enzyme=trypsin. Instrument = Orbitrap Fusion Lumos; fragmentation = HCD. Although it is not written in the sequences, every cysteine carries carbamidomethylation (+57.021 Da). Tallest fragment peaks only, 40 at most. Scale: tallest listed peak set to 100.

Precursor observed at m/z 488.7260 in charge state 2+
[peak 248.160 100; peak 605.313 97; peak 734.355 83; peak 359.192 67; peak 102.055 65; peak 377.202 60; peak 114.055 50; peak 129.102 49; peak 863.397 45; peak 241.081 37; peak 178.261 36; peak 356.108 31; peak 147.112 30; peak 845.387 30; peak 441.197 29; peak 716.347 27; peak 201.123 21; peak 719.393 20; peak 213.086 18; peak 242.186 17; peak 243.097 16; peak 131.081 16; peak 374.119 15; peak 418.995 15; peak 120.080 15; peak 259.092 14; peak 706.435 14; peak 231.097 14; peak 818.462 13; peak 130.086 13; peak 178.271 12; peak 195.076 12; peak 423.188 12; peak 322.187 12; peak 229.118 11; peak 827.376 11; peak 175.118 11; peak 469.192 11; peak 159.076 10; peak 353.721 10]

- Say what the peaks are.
  y1+ at 147.112, y2+ at 248.160, y3+ at 377.202, y5+ at 605.313, y6+ at 734.355, y7+ at 863.397, b1+ at 114.055, b2+ at 243.097, y1-H2O+ at 129.102, y1-NH3+ at 130.086, y3-H2O+ at 359.192, y6-H2O+ at 716.347, y7-H2O+ at 845.387, internal-DI-CO at 201.123, internal-ET-H2O at 213.086, internal-DI at 229.118, internal-ET at 231.097, internal-EE-H2O at 241.081, internal-EE at 259.092, internal-EED-H2O at 356.108, internal-EED at 374.119, imm E at 102.055

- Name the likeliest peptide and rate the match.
  * [+42.0106]-AEEDIETK | 99%